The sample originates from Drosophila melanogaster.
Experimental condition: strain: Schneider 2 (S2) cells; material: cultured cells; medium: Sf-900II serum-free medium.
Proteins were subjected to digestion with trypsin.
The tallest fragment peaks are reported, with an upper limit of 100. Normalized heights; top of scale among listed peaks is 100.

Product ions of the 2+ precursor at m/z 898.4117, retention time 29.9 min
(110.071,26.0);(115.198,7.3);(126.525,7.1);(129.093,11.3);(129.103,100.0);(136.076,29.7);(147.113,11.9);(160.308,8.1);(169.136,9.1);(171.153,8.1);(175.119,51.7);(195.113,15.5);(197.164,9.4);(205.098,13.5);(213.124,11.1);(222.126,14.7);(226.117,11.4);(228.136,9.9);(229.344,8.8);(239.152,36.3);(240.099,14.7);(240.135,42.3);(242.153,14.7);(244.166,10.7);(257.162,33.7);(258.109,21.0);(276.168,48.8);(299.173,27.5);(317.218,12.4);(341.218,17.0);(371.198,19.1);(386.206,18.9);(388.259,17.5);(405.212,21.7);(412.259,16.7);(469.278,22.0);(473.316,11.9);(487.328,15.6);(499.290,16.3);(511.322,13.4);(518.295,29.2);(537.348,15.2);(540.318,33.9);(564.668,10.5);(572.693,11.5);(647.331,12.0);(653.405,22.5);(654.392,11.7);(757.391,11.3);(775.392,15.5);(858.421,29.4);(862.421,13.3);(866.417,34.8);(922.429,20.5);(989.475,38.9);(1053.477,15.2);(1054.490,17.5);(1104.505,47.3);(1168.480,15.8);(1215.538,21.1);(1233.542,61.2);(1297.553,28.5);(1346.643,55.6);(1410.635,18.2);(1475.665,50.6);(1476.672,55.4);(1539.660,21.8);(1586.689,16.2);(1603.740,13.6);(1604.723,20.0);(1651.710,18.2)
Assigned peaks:
- 175.119: y1+ +R
- 276.168: y2+ +T
- 405.212: y3+ +E
- 518.295: y4+ +L
- 647.331: y5+ +E
- 775.392: y6+ +Q
- 922.429: y7+ +M[Oxidation]
- 1053.477: y8+ +M
- 1168.480: y9+ +D
- 1297.553: y10+ +E
- 1410.635: y11+ +L
- 1539.660: y12+ +E
- 257.162: b2+ +KQ
- 386.206: b3+ +E
- 499.290: b4+ +L
- 757.391: y6-H2O+
- 989.475: y8-CH4SO+
- 1104.505: y9-CH4SO+
- 1233.542: y10-CH4SO+
- 1603.740: y13-CH4SO+
- 239.152: b2-H2O+
- 240.135: b2-NH3+
- 866.417: prec-CH4SO++
Proposed peptide: KQELEDMM[Oxidation]QELETR
ID confidence: 70%
Other possibilities: KQELEDM[Oxidation]MQELETR, 25%
The site of the modification is ambiguous.
Measured neutral mass: 1794.809 Da